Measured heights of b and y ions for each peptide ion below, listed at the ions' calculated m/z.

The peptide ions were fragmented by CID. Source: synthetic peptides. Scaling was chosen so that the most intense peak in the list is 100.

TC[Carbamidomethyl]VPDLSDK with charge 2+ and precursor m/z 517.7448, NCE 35
933.435 | 0.7 <y8+>
888.377 | 0.9 <b8+>
773.404 | 61.4 <y7+>
773.350 | 61.4 <b7+>
686.318 | 1.2 <b6+>
674.336 | 100.0 <y6+>
577.283 | 1.4 <y5+>
573.234 | 2.1 <b5+>
467.221 | 4.7 <y8++>
462.256 | 6.8 <y4+>
458.207 | 0.6 <b4+>
387.206 | 0.6 <y7++>
361.154 | 27.0 <b3+>
349.172 | 1.9 <y3+>
337.671 | 0.4 <y6++>
289.145 | 0.1 <y5++>
262.140 | 34.0 <y2+>
262.086 | 34.0 <b2+>
231.632 | 0.1 <y4++>
147.113 | 0.1 <y1+>

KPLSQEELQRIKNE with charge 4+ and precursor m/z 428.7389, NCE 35
900.526 | 0.1 <y7+>
812.415 | 0.1 <b7+>
792.423 | 0.1 <y13++>
725.922 | 0.3 <b12++>
687.355 | 0.6 <y11++>
683.372 | 1.8 <b6+>
661.875 | 0.9 <b11++>
659.383 | 0.3 <y5+>
643.839 | 1.9 <y10++>
605.333 | 0.3 <b10++>
579.809 | 100.0 <y9++>
554.330 | 8.8 <b5+>
528.618 | 7.0 <y13+++>
527.282 | 0.4 <b9++>
515.288 | 82.6 <y8++>
503.282 | 1.4 <y4+>
496.267 | 12.4 <y12+++>
463.253 | 1.1 <b8++>
458.572 | 9.3 <y11+++>
450.767 | 32.0 <y7++>
426.271 | 0.8 <b4+>
406.711 | 20.1 <b7++>
403.891 | 0.4 <b10+++>
394.225 | 11.7 <y6++>
390.198 | 2.2 <y3+>
386.875 | 5.9 <y9+++>
343.861 | 1.3 <y8+++>
342.190 | 25.3 <b6++>
339.239 | 13.4 <b3+>
330.195 | 2.9 <y5++>
300.847 | 1.0 <y7+++>
277.668 | 9.7 <b5++>
263.152 | 0.4 <y6+++>
262.103 | 0.6 <y2+>
252.145 | 0.1 <y4++>
226.155 | 18.9 <b2+>
220.466 | 0.1 <y5+++>
213.639 | 1.6 <b4++>
170.123 | 0.5 <b3++>
148.060 | 1.6 <y1+>

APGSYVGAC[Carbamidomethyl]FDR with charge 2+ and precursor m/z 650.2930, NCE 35
1228.542 | 1.7 <y11+>
1131.489 | 22.4 <y10+>
1125.467 | 7.1 <b11+>
1074.467 | 5.5 <y9+>
1010.440 | 1.7 <b10+>
987.435 | 31.2 <y8+>
824.372 | 64.0 <y7+>
725.304 | 100.0 <y6+>
703.341 | 6.0 <b8+>
668.282 | 15.2 <y5+>
632.304 | 19.2 <b7+>
614.774 | 67.0 <y11++>
597.245 | 19.8 <y4+>
575.282 | 23.8 <b6+>
537.737 | 0.7 <y9++>
494.221 | 3.8 <y8++>
476.214 | 14.4 <b5+>
437.214 | 3.3 <y3+>
313.151 | 2.6 <b4+>
290.146 | 3.7 <y2+>
226.119 | 2.1 <b3+>

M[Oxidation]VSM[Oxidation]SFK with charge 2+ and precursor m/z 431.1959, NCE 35
715.279 | 5.0 <b6+>
714.349 | 6.1 <y6+>
615.281 | 100.0 <y5+>
568.211 | 1.1 <b5+>
528.249 | 5.8 <y4+>
481.179 | 1.4 <b4+>
381.213 | 7.1 <y3+>
357.678 | 1.9 <y6++>
334.143 | 2.5 <b3+>
308.144 | 1.6 <y5++>
294.181 | 5.0 <y2+>
264.628 | 0.2 <y4++>
247.111 | 20.6 <b2+>
147.113 | 2.5 <y1+>

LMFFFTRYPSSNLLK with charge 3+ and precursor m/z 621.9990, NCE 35
1203.602 | 0.1 <b9+>
1106.549 | 0.7 <b8+>
1077.605 | 0.2 <y9+>
943.486 | 1.3 <b7+>
921.504 | 2.1 <y8+>
875.953 | 3.7 <y14++>
859.442 | 1.1 <b14++>
810.433 | 100.0 <y13++>
787.385 | 1.1 <b6+>
758.441 | 13.6 <y7+>
746.358 | 1.2 <b12++>
736.898 | 10.8 <y12++>
689.337 | 1.4 <b11++>
686.337 | 1.9 <b5+>
663.364 | 13.3 <y11++>
661.388 | 2.0 <y6+>
645.821 | 0.8 <b10++>
602.305 | 8.2 <b9++>
574.356 | 1.5 <y5+>
553.778 | 10.5 <b8++>
539.306 | 7.0 <y9++>
539.269 | 7.0 <b4+>
487.324 | 2.0 <y4+>
472.247 | 5.7 <b7++>
461.256 | 1.2 <y8++>
392.200 | 2.6 <b3+>
379.724 | 2.0 <y7++>
373.281 | 0.8 <y3+>
331.198 | 0.4 <y6++>
260.197 | 0.6 <y2+>
245.132 | 5.2 <b2+>
244.166 | 0.9 <y4++>
187.144 | 0.3 <y3++>